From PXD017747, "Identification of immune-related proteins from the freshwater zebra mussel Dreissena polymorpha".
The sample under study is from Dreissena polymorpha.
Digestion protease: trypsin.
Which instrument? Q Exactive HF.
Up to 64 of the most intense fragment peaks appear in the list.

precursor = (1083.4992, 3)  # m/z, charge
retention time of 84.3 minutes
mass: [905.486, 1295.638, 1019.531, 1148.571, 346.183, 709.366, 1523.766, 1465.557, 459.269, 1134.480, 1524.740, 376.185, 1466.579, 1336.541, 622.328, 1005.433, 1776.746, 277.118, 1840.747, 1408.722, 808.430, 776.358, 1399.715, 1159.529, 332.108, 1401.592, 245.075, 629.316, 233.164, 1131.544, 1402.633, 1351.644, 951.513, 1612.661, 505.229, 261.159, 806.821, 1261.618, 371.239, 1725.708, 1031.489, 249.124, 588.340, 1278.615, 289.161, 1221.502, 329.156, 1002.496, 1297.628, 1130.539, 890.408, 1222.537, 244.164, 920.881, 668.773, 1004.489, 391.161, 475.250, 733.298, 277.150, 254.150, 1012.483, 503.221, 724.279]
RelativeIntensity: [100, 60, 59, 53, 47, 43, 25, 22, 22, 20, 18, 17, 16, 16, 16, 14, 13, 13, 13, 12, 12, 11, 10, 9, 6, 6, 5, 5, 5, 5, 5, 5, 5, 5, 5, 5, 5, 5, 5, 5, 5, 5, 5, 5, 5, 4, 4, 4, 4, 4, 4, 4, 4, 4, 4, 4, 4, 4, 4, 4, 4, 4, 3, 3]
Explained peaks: y3 = 289.16; y4 = 346.18; y5 = 459.27; y6 = 622.33; y7 = 709.37; y8 = 808.43; y9 = 905.49; y10 = 1019.53; y11 = 1148.57; y12 = 1295.64; y13 = 1408.72; y14 = 1523.77; b3 = 371.24; b5 = 629.32; b6 = 776.36; b7 = 890.41; b8 = 1005.43; b8^2 = 503.22; b9 = 1134.48; b10 = 1221.50; b11 = 1336.54; b11^2 = 668.77; b12 = 1465.56; b12^2 = 733.30; b13 = 1612.66; b13^2 = 806.82; b14 = 1725.71; b15 = 1840.75; b15^2 = 920.88; y4-17 = 329.16; y10-17 = 1002.50; y11-18 = 1130.54; y11-17 = 1131.54; y12-17 = 1278.62; b12-18^2 = 724.28; b15-64 = 1776.75; internal-FL-28 = 233.16; internal-DE = 245.08; internal-EF-28 = 249.12; internal-FL = 261.16; internal-EF = 277.12; internal-DES = 332.11; internal-FLD = 376.19; internal-FEN = 391.16; internal-DEFL = 505.23
Candidate: TIREEM[Oxidation]NDESDEFLDLFENPVSYIGGGR (very strong)
Mods: oxidation on M6
Bonds covered: 22 of 27
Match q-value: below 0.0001
From protein: Uncharacterized protein (DPMN_035122, A0A9D4RML5)
Taxon: Dreissena polymorpha
Order taken from the database: T1-R3, G26-R28